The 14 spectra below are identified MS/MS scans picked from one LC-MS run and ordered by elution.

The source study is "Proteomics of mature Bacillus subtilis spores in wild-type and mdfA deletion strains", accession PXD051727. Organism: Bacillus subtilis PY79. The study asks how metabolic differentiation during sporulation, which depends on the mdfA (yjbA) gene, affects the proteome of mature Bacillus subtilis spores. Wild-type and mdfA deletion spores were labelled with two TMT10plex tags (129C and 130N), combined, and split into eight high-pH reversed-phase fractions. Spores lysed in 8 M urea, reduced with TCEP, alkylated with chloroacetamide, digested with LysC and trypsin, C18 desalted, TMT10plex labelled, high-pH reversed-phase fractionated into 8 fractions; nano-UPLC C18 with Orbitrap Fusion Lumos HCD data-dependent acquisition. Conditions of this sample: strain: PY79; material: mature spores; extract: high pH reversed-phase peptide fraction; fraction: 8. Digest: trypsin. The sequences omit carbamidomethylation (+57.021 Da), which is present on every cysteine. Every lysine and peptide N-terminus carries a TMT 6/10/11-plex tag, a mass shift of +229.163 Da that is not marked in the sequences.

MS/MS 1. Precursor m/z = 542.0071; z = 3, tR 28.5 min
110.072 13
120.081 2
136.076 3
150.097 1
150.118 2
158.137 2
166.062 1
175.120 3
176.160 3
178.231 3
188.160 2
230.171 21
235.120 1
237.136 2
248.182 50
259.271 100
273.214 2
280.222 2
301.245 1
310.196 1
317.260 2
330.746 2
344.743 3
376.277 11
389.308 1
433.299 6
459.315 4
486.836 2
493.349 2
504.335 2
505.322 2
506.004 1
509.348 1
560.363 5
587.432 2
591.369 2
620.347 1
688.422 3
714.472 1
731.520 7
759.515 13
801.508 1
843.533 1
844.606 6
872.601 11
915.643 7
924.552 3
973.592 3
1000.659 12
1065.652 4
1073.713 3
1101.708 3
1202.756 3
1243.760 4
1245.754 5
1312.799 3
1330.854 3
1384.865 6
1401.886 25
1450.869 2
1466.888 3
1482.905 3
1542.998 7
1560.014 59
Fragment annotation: 230.17 tag ion, 344.74 b2 2+, 376.28 y1, 459.32 y2-CH4SO, 560.36 y3-CH4SO, 587.43 b1, 688.42 y4-CH4SO, 731.52 a3, 759.52 b3, 801.51 y5-CH4SO, 844.61 a4, 872.60 b4, 973.59 y7-CH4SO, 1000.66 b5, 1073.71 a6, 1101.71 b6
Top candidate: KTALQTM(ox)K
Certainty: 90%
Molecular formula: C63[13C]12H133N14[15N]3O19S
Calculated monoisotopic mass: 1622.9998 Da
Precursor error: -0.2 ppm
Matched intensity: 23%
From protein: Minor cardiolipin synthase ClsB (clsB, P45865)
Order not shown by the fragments: none

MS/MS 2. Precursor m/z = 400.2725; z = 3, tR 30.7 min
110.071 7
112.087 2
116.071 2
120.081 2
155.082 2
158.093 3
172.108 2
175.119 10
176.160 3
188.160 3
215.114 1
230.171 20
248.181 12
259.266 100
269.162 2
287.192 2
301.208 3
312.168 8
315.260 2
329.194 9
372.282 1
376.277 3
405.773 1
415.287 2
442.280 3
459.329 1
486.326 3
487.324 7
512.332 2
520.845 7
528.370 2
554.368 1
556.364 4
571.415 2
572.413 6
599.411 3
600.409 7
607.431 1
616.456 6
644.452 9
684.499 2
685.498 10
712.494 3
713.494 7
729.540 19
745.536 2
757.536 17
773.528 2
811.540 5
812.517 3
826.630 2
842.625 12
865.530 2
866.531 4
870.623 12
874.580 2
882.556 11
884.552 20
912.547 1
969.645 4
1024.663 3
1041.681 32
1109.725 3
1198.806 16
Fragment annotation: 112.09 immonium R-NH3, 158.09 y1-NH3, 175.12 y1, 215.11 y2-NH3, 230.17 tag ion, 287.19 b1, 312.17 y3-NH3, 329.19 y3, 442.28 y4, 616.46 a2, 644.45 b2, 729.54 a3, 757.54 b3, 842.63 a4, 870.62 b4, 1198.81 precursor
Top candidate: GKLLPGR
Certainty: 99%
Molecular formula: C49[13C]8H101N13[15N]2O12
Calculated monoisotopic mass: 1197.7963 Da
Precursor error: -0.5 ppm
Matched intensity: 32%
From protein: Large ribosomal subunit protein uL3 (rplC, P42920)
Order not shown by the fragments: P5-G6

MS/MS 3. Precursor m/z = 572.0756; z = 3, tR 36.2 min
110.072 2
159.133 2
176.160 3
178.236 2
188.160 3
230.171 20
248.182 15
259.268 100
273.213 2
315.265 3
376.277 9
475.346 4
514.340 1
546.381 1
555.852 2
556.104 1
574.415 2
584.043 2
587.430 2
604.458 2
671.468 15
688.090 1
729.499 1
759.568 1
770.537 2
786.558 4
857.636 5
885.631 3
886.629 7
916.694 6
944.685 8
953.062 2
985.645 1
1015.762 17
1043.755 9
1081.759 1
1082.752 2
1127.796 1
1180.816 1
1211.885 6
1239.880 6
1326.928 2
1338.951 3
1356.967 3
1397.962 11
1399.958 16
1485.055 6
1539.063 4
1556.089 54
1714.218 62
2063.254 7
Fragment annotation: 230.17 tag ion, 376.28 y1, 475.35 y2, 574.42 y3, 587.43 b1, 671.47 y4, 770.54 y5, 916.69 a2, 944.69 b2, 1015.76 a3, 1043.76 b3, 1127.80 y6, 1211.89 a5, 1239.88 b5, 1338.95 b6, 1714.22 precursor
Top candidate: KKVPVVK
Certainty: 99%
Molecular formula: C70[13C]16H152N14[15N]4O16
Calculated monoisotopic mass: 1713.2052 Da
Precursor error: -0.1 ppm
Matched intensity: 39%
From protein: Oxalate decarboxylase OxdD (oxdD, O34767)
Order not shown by the fragments: none

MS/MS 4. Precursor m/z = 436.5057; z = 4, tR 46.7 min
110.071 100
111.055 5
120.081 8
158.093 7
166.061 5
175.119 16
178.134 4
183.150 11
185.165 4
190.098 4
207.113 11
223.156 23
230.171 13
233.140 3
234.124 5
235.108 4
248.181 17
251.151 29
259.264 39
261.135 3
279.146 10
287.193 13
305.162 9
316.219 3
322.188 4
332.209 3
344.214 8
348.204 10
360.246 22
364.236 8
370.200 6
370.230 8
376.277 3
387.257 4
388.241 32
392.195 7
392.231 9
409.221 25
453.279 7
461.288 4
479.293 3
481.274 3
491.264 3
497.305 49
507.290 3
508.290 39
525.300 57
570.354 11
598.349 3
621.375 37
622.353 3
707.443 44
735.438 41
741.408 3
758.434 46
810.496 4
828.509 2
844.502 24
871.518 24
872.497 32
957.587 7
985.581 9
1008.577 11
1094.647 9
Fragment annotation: 110.07 immonium H, 120.08 immonium F, 158.09 y1-NH3, 175.12 y1, 207.11 int SF-CO, 223.16 int IH-CO, 230.17 tag ion, 235.11 int SF, 251.15 int IH, 287.19 b1, 305.16 y2-NH3, 322.19 y2, 348.20 int HPI, 360.25 a2, 364.24 int IHL, 370.23 b2-H2O, 388.24 b2, 392.20 y3-NH3, 409.22 y3, 461.29 int PIHL, 491.26 y4-NH3, 497.31 a3, 507.29 b3-H2O, 508.29 y4, 525.30 b3, 598.35 int PIHLH, 621.38 y5, 622.35 b4, 707.44 a5, 735.44 b5, 741.41 y6-NH3, 758.43 y6, 844.50 a6, 871.52 y7, 872.50 b6, 957.59 a7, 985.58 b7, 1008.58 y8
Top candidate: GTHPIHLHLVSFR
Certainty: 99%
Molecular formula: C78[13C]4H128N23[15N]O18
Calculated monoisotopic mass: 1741.9943 Da
Precursor error: -0.3 ppm
Matched intensity: 81%
From protein: Laccase (cotA, P07788)
Order not shown by the fragments: none

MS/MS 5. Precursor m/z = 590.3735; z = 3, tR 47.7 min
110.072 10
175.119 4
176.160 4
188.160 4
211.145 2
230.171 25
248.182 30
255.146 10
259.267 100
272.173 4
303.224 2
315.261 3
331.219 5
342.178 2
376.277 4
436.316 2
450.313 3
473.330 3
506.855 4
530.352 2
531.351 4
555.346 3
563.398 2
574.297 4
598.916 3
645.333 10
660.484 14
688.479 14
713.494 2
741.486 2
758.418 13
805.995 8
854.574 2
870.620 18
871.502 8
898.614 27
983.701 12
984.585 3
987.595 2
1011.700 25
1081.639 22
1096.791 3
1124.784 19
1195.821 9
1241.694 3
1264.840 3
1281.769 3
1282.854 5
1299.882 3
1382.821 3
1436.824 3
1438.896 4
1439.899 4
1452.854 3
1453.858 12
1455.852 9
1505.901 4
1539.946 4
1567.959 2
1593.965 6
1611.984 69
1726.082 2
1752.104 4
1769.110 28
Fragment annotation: 175.12 y1, 230.17 tag ion, 255.15 y2-NH3, 272.17 y2, 303.22 a1, 331.22 b1, 342.18 y3-NH3, 574.30 y5, 645.33 y6, 660.48 a2, 688.48 b2, 758.42 y7, 870.62 a4, 871.50 y8, 898.61 b4, 983.70 a5, 984.59 y9, 1011.70 b5, 1081.64 y10, 1096.79 a6, 1124.78 b6, 1195.82 b7, 1264.84 b8-H2O, 1282.85 b8, 1438.90 y11, 1439.90 y11 isotope, 1769.11 precursor
Top candidate: TKPLILASQSPR
Certainty: 99%
Molecular formula: C74[13C]8H143N19[15N]2O21
Calculated monoisotopic mass: 1768.0976 Da
Precursor error: +0.6 ppm
Matched intensity: 47%
From protein: dTTP/UTP pyrophosphatase (maf, Q02169)
Order not shown by the fragments: Q9-S10

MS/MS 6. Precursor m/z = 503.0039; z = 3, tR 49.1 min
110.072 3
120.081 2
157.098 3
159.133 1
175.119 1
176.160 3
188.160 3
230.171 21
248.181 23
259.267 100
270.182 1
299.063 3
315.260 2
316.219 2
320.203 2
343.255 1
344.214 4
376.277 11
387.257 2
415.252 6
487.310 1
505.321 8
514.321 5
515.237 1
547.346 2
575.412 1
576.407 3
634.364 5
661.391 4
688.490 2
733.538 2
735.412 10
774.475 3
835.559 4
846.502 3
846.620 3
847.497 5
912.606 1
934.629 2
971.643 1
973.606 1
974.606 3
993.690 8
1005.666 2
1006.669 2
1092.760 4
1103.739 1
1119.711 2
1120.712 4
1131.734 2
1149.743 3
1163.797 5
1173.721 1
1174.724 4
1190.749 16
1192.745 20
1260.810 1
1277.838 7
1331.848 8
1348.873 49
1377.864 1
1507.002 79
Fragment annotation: 120.08 immonium F, 230.17 tag ion, 316.22 a1, 344.21 b1, 376.28 y1, 387.26 a2, 415.25 b2, 514.32 b3, 661.39 b4, 733.54 y2, 774.48 b5, 846.62 y3, 993.69 y4, 1092.76 y5, 1103.74 a6, 1131.73 b6, 1163.80 y6, 1507.00 precursor
Top candidate: NAVFLKK
Certainty: 90%
Molecular formula: C63[13C]12H126N13[15N]3O15
Calculated monoisotopic mass: 1505.9902 Da
Precursor error: -0.2 ppm
Matched intensity: 34%
Order not shown by the fragments: none

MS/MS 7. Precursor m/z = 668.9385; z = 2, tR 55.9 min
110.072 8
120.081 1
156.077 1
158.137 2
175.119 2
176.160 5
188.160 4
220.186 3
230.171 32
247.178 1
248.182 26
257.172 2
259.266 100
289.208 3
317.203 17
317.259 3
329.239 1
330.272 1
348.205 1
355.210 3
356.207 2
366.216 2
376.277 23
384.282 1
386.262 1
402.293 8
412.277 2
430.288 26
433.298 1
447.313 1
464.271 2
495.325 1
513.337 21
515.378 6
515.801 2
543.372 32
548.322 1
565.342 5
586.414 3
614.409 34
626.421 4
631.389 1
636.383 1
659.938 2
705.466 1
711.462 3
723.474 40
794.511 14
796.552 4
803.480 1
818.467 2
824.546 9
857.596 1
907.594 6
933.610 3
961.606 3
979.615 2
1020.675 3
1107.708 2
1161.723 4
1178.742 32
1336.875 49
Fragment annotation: 110.07 immonium H, 230.17 tag ion, 289.21 a1, 317.20 b1, 348.21 int PLH, 376.28 y1, 402.29 a2, 412.28 b2-H2O, 430.29 b2, 495.33 y2-H2O, 513.34 y2, 515.38 a3, 543.37 b3, 586.41 a4, 614.41 b4, 626.42 y3, 659.94 precursor-H2O 2+, 705.47 y4-H2O, 711.46 b5, 723.47 y4, 794.51 y5, 796.55 a6, 824.55 b6, 907.59 y6, 933.61 a7, 961.61 b7, 1020.68 y7, 1336.88 precursor
Top candidate: SLLAPLHK
Certainty: 99%
Molecular formula: C57[13C]8H111N13[15N]2O14
Calculated monoisotopic mass: 1335.8644 Da
Precursor error: -1.5 ppm
Matched intensity: 62%
From protein: Large ribosomal subunit protein uL2 (rplB, P42919)
Order not shown by the fragments: none

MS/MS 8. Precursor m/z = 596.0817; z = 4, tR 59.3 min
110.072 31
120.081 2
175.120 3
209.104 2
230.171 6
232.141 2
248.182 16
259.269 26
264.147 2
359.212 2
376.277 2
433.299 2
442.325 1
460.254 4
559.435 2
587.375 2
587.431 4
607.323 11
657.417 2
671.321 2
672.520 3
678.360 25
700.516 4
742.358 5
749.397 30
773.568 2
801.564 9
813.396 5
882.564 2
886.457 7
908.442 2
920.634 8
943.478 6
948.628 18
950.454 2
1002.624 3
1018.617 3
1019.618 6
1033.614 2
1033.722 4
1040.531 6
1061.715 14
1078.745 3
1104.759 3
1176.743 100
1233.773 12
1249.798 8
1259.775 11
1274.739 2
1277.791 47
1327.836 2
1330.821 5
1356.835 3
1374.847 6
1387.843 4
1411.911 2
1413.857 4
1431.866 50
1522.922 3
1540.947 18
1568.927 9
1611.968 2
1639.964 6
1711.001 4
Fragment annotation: 110.07 immonium H, 120.08 immonium F, 175.12 y1, 209.10 int HA, 230.17 tag ion, 460.25 y4-CH4SO, 559.44 a1, 587.43 b1, 607.32 y5-CH4SO, 671.32 y5, 672.52 a2, 678.36 y6-CH4SO, 700.52 b2, 742.36 y6, 749.40 y7-CH4SO, 773.57 a3, 801.56 b3, 813.40 y7, 886.46 y8-CH4SO, 920.63 a4, 943.48 y9-CH4SO, 948.63 b4, 950.45 y8, 1033.72 a5, 1040.53 y10-CH4SO, 1061.72 b5, 1176.74 b6, 1249.80 a7, 1259.78 b7-H2O, 1277.79 b7, 1356.84 b8-H2O, 1374.85 b8, 1413.86 b9-H2O, 1431.87 b9, 1568.93 b10, 1611.97 a11, 1639.96 b11, 1711.00 b12
Top candidate: KITFLDTPGHAAFTTM(ox)R
Certainty: 99%
Molecular formula: C102[13C]8H175N25[15N]2O29S
Calculated monoisotopic mass: 2380.2979 Da
Precursor error: -0.1 ppm
Matched intensity: 79%
From protein: Translation initiation factor IF-2 (infB, P17889)
Order not shown by the fragments: F13-M16

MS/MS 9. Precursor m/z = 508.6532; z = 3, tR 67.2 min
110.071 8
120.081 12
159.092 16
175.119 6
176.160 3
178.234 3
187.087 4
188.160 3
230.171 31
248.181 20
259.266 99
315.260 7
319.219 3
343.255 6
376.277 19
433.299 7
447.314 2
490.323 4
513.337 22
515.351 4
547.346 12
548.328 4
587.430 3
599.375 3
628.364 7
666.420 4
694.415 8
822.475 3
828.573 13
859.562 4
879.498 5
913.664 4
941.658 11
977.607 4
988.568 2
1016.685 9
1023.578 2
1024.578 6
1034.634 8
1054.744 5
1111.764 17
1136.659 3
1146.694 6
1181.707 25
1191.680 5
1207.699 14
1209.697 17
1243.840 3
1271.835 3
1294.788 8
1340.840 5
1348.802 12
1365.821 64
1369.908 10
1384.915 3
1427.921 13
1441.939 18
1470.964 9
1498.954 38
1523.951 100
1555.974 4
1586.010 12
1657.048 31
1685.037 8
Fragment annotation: 120.08 immonium F, 175.12 y1, 230.17 tag ion, 315.26 a1, 343.26 b1, 490.32 b2, 515.35 y2-NH3, 547.35 b3, 666.42 b8-H2O 2+, 694.42 b4, 822.48 b5, 879.50 b6, 977.61 y6, 1034.63 y7, 1181.71 y8, 1523.95 precursor
Top candidate: IFGFQGLKR
Certainty: 90%
Molecular formula: C67[13C]8H120N16[15N]2O15
Calculated monoisotopic mass: 1522.9390 Da
Precursor error: -0.8 ppm
Matched intensity: 29%
From protein: Large ribosomal subunit assembly factor BipA (bipA, O07631)
Order not shown by the fragments: L7-K8

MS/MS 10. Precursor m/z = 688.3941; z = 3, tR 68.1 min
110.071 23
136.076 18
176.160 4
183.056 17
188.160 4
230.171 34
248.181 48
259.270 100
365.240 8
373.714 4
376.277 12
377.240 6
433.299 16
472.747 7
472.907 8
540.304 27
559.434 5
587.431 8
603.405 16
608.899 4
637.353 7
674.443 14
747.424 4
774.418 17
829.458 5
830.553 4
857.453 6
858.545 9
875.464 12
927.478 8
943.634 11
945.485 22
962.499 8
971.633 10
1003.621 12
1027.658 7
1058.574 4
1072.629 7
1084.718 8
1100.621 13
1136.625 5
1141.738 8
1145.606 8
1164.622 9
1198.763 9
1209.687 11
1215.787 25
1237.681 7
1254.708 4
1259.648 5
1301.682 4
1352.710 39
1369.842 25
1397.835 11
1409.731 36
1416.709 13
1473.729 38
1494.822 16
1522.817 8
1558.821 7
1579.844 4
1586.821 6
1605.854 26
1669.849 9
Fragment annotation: 110.07 immonium H, 136.08 immonium Y, 230.17 tag ion, 376.28 y1, 377.24 b1, 433.30 y2, 472.75 b6-H2O 2+, 540.30 b2, 603.41 y4, 637.35 b3, 674.44 y5, 774.42 b4, 857.45 b5-H2O, 875.46 b5, 962.50 b6
Top candidate: FYPHTSISNLAGIGK
Certainty: 99%
Molecular formula: C90[13C]8H153N21[15N]2O25
Calculated monoisotopic mass: 2062.1617 Da
Precursor error: -0.6 ppm
Matched intensity: 25%
From protein: Surfactin synthase subunit 1 (srfAA, P27206)
Order not shown by the fragments: I7-L10, G12-I13

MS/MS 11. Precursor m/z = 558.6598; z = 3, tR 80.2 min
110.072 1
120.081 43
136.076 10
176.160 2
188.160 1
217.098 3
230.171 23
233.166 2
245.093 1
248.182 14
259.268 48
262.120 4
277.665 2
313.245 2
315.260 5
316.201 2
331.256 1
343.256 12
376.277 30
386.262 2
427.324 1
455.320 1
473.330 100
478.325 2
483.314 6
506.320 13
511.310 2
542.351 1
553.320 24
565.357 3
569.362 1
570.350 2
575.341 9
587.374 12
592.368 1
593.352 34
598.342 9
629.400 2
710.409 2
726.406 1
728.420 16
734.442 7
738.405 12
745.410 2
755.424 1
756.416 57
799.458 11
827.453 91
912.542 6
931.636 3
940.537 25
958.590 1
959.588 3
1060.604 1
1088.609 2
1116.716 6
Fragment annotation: 120.08 immonium F, 136.08 immonium Y, 230.17 tag ion, 262.12 int FN, 315.26 a1, 343.26 b1, 376.28 y1, 455.32 y2-H2O, 473.33 y2, 478.33 a2, 506.32 b2, 565.36 a3, 569.36 y3-H2O, 570.35 y3-NH3, 575.34 b3-H2O, 587.37 y3, 593.35 b3, 728.42 a4, 734.44 y4, 738.41 b4-H2O, 756.42 b4, 799.46 a5, 827.45 b5, 912.54 a6, 940.54 b6
Top candidate: LYSYALFNPK
Certainty: 99%
Molecular formula: C76[13C]8H126N14[15N]2O19
Calculated monoisotopic mass: 1672.9594 Da
Precursor error: -1.1 ppm
Matched intensity: 78%
From protein: Peptide deformylase 2 (defB, Q45495)
Order not shown by the fragments: none

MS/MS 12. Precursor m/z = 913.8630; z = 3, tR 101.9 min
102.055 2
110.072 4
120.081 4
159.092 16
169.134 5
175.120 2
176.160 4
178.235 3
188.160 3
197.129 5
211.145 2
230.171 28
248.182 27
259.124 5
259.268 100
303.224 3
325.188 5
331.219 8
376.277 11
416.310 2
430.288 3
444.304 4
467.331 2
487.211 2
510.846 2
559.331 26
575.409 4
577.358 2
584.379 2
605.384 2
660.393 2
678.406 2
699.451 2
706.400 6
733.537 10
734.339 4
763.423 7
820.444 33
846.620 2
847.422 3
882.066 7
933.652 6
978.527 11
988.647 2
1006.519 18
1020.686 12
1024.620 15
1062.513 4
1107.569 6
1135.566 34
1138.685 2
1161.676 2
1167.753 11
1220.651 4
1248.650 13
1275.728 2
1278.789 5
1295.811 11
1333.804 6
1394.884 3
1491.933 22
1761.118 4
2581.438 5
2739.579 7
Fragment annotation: 102.06 immonium E, 120.08 immonium F, 159.09 immonium W, 169.13 int PV-CO, 197.13 int PV, 211.15 int LP, 230.17 tag ion, 303.22 a1, 325.19 int PVQ, 331.22 b1, 376.28 y1, 416.31 a2, 444.30 b2, 467.33 y4 2+, 510.85 y5 2+, 559.33 b3, 584.38 y6 2+, 678.41 a4, 706.40 b4, 733.54 y2, 763.42 b5, 820.44 b6, 846.62 y3, 933.65 y4, 978.53 a7, 1006.52 b7, 1020.69 y5, 1107.57 a8, 1135.57 b8, 1167.75 y6, 1220.65 a9, 1248.65 b9, 1278.79 y7-NH3, 1295.81 y7, 1394.88 y8, 1491.93 y9, 2739.58 precursor
Top candidate: TIDFGGWELPVQFSSIKK
Certainty: 99%
Molecular formula: C121[13C]12H206N25[15N]3O33
Calculated monoisotopic mass: 2738.5616 Da
Precursor error: +2.0 ppm
Matched intensity: 61%
From protein: Aminomethyltransferase (gcvT, P54378)
Order not shown by the fragments: none

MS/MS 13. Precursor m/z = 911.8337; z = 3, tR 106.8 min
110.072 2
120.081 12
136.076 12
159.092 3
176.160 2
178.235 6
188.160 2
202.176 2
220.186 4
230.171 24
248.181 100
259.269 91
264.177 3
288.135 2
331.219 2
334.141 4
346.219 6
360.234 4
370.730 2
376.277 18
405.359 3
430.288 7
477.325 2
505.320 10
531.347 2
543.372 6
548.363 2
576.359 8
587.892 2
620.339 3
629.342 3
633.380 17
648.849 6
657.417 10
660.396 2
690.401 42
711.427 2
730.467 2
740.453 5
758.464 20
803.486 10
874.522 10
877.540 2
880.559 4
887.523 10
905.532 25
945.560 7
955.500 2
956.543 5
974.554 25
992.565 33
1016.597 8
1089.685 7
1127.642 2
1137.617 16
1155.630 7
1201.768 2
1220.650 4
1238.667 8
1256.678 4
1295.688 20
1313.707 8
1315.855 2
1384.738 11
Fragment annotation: 120.08 immonium F, 136.08 immonium Y, 230.17 tag ion, 331.22 b1, 376.28 y1, 430.29 b2, 505.32 y2, 543.37 b3, 576.36 y3, 633.38 y4, 657.42 b4, 690.40 y5, 730.47 a5, 740.45 b5-H2O, 758.46 b5, 803.49 y6, 874.52 y7, 877.54 a6, 887.52 b6-H2O, 905.53 b6, 945.56 y8, 974.55 b7-H2O, 992.57 b7, 1016.60 y9, 1127.64 a8, 1137.62 b8-H2O, 1155.63 b8, 1238.67 b9-H2O, 1256.68 b9, 1295.69 b10-H2O, 1313.71 b10, 1384.74 b11
Top candidate: TVLNTFSYTGAFSVAAALGGAEK
Certainty: 99%
Molecular formula: C119[13C]8H199N27[15N]2O37
Calculated monoisotopic mass: 2732.4791 Da
Precursor error: +0.1 ppm
Matched intensity: 58%
From protein: Putative ribosomal RNA large subunit methyltransferase YwbD (ywbD, P39587)
Order not shown by the fragments: F12-V14

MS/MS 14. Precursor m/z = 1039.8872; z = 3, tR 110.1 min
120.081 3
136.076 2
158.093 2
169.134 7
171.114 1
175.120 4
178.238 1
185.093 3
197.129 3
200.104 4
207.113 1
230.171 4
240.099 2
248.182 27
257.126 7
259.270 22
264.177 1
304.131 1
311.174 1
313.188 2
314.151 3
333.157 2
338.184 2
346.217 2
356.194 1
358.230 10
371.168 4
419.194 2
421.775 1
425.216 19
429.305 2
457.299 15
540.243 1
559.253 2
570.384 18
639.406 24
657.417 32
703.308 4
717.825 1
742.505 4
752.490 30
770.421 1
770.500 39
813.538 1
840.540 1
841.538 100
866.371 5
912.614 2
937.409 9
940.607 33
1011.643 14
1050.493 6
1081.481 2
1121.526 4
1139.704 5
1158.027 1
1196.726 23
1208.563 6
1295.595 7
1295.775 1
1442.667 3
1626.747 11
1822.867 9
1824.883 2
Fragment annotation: 120.08 immonium F, 136.08 immonium Y, 158.09 y1-NH3, 169.13 int VP-CO, 171.11 int AV, 175.12 y1, 185.09 int PS, 197.13 int VP, 200.10 int AQ, 230.17 tag ion, 257.13 int AQG, 338.18 y2, 356.19 int VAQG, 358.23 b1, 419.19 int PSFS, 425.22 y3, 429.31 a2, 457.30 b2, 540.24 y4, 570.38 b3, 639.41 b4-H2O, 657.42 b4, 703.31 y5, 742.51 a5, 752.49 b5-H2O, 770.50 b5, 813.54 a6, 841.54 b6, 866.37 y6, 912.61 a7, 937.41 y7, 940.61 b7, 1011.64 b8, 1050.49 y8, 1121.53 y9, 1139.70 b9, 1196.73 b10, 1208.56 y10, 1295.60 y11, 1442.67 y12, 1626.75 y14, 1822.87 y16
Top candidate: QVISLAVAQGVPVPSFSSALAYYDSYR
Certainty: 99%
Molecular formula: C141[13C]4H222N33[15N]O42
Calculated monoisotopic mass: 3116.6385 Da
Precursor error: +0.4 ppm
Matched intensity: 85%
From protein: 6-phosphogluconate dehydrogenase, NADP(+)-dependent, decarboxylating (gndA, P80859)
Order not shown by the fragments: P12-V13, P14-S15